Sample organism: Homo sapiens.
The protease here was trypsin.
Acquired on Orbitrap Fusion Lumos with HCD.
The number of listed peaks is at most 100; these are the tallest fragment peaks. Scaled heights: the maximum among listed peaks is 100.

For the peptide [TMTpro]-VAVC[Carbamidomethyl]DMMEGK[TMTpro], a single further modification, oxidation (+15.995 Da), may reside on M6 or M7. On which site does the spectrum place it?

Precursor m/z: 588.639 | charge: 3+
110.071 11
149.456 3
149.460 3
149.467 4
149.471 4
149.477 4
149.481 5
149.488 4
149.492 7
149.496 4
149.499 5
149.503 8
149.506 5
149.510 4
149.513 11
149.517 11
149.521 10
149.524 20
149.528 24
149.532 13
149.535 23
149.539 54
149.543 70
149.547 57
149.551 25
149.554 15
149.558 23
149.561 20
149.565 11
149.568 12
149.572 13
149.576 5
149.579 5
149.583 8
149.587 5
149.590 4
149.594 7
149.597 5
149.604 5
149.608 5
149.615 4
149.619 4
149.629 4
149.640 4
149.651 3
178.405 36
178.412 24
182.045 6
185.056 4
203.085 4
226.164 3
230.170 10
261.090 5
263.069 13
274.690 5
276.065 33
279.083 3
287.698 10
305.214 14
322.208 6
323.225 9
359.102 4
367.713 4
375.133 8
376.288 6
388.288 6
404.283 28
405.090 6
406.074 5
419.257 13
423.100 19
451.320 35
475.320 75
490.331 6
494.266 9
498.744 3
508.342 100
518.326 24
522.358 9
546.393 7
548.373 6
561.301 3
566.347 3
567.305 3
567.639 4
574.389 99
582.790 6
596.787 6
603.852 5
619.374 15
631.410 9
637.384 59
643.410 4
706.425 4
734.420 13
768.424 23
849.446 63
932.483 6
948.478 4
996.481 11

The site is M6: [TMTpro]-VAVC[Carbamidomethyl]DM[Oxidation]MEGK[TMTpro]. y(4)+ at 768.424 and b(6)+ at 996.481: consistent with M6, not with M7.

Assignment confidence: confident
Marked peaks: 226.164 is y(1)++ | 305.214 is tag ion | 375.133 is internal VC[Carbamidomethyl]D | 376.288 is a(1)+ | 404.283 is b(1)+ | 423.100 is internal C[Carbamidomethyl]DM[Oxidation] | 451.320 is y(1)+ | 475.320 is b(2)+ | 490.331 is y(2)-H2O+ | 508.342 is y(2)+ | 546.393 is a(3)+ | 567.305 is prec-CH4SO+++ | 567.639 is prec-CH4SO+++ isotope | 574.389 is b(3)+ | 619.374 is y(3)-H2O+ | 637.384 is y(3)+ | 706.425 is a(4)+ | 734.420 is b(4)+ | 768.424 is y(4)+ | 849.446 is b(5)+ | 932.483 is b(6)-CH4SO+ | 996.481 is b(6)+